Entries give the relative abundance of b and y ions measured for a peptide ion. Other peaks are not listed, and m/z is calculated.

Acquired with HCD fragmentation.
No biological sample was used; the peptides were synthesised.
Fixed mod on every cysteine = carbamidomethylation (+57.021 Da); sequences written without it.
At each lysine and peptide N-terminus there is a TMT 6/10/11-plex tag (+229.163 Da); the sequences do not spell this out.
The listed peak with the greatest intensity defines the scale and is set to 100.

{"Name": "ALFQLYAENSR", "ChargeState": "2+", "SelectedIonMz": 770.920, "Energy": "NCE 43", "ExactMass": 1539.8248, "peak_list": {"175.119": [35, "y1"],"262.151": [14, "y2"],"301.207": [100, "b1"],"376.194": [34, "y3"],"414.291": [68, "b2"],"505.237": [7, "y4"],"561.360": [44, "b3"],"576.274": [10, "y5"],"689.418": [67, "b4"],"739.337": [13, "y6"],"802.502": [34, "b5"],"852.421": [11, "y7"],"965.566": [9, "b6"],"980.480": [8, "y8"],"1036.603": [4, "b7"],"1127.548": [12, "y9"],"1165.646": [2, "b8"],"1240.632": [8, "y10"]}}

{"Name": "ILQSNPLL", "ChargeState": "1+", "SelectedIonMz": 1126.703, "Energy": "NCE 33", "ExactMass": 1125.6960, "peak_list": {"342.239": [10, "y3"],"343.254": [50, "b1"],"456.338": [50, "b2"],"584.397": [57, "b3"],"671.429": [41, "b4"],"784.456": [4, "y7"],"785.472": [100, "b5"],"882.525": [19, "b6"],"995.609": [22, "b7"]}}

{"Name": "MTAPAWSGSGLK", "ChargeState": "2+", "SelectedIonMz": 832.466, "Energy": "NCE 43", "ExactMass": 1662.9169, "peak_list": {"361.211": [93, "b1"],"376.276": [54, "y1"],"462.258": [100, "b2"],"489.360": [10, "y2"],"533.295": [54, "b3"],"546.381": [18, "y3"],"630.348": [8, "b4"],"633.413": [11, "y4"],"690.435": [18, "y5"],"701.385": [16, "b5"],"777.467": [21, "y6"],"887.465": [4, "b6"],"963.546": [7, "y7"],"974.497": [3, "b7"],"1034.583": [2, "y8"],"1131.636": [8, "y9"],"1202.673": [1, "y10"],"1303.721": [1, "y11"]}}

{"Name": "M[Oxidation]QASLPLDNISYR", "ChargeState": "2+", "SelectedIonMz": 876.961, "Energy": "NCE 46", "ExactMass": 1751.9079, "peak_list": {"175.119": [97, "y1"],"338.182": [25, "y2"],"377.206": [11, "b1"],"425.214": [22, "y3"],"505.264": [9, "b2"],"538.298": [13, "y4"],"576.301": [6, "b3"],"652.341": [100, "y5"],"663.333": [9, "b4"],"767.368": [5, "y6"],"776.417": [6, "b5"],"880.452": [2, "y7"],"977.505": [15, "y8"],"1090.589": [7, "y9"],"1177.621": [3, "y10"],"1248.658": [4, "y11"]}}

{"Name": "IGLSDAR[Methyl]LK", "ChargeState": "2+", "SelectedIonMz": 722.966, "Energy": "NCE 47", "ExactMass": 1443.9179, "peak_list": {"343.254": [60, "b1"],"365.760": [25, "y4^2+"],"376.276": [97, "y1"],"400.276": [82, "b2"],"478.790": [4, "b7^2+"],"489.360": [68, "y2"],"513.360": [33, "b3"],"600.392": [18, "b4"],"659.477": [6, "y3"],"715.419": [79, "b5"],"730.514": [100, "y4"],"786.456": [13, "b6"],"932.573": [6, "y6"],"1102.678": [11, "y8"]}}